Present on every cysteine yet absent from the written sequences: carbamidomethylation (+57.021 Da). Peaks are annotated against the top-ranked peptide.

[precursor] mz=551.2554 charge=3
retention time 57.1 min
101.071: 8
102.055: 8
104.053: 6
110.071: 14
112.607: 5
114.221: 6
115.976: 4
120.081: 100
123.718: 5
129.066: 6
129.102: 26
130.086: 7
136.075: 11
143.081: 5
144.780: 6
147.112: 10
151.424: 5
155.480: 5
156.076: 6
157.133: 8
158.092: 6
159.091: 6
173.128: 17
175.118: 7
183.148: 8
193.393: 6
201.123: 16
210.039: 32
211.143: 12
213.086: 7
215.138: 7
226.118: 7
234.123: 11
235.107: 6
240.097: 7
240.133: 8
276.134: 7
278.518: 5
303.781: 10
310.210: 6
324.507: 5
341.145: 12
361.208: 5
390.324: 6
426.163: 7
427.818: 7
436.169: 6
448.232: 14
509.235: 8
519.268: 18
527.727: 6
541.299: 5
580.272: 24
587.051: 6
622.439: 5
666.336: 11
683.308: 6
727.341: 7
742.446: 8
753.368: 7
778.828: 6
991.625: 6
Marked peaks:
- 175.12: y1 +R
- 448.23: y4 +AMA
- 519.27: y5 +A
- 666.34: y6 +F
- 753.37: y7 +S
- 226.12: b2 +PQ
- 341.15: b3 +D
- 509.24: b5 +PA
- 580.27: b6 +A
- 727.34: b7 +F
- 158.09: y1-NH3
- 240.13: internal PAA
- 276.13: internal AFG
- 101.07: immonium Q
- 104.05: immonium M
- 120.08: immonium F
First choice: PQDPAAFGDSFAAMAR - 99%
Modifications: none
Formula: C72H106N20O23S
Precursor error: -1.0 ppm
Cleavages seen: 10 of 15
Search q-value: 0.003
From protein: Lysosomal alpha-glucosidase-like (LOC116308764, A0A6P8J4W8)
Protein positions: 642-657
Measured neutral mass: 1650.744 Da

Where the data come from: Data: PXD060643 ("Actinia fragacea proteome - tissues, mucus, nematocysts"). The material is from Actinia fragacea. Proteome survey of the sea anemone Actinia fragacea, comparing the venomous nematocyst extract with four tissues (acrorhagi, tentacles, mesenteric filaments, column) and mucus secretion. Nematocysts were isolated from pooled tentacles of specimen batches, and tissues and mucus were dissected from three specimens, to catalogue toxins, antimicrobial peptides and other bioactive proteins. Digestion enzyme: trypsin. Fragmentation: HCD; instrument: Q Exactive HF.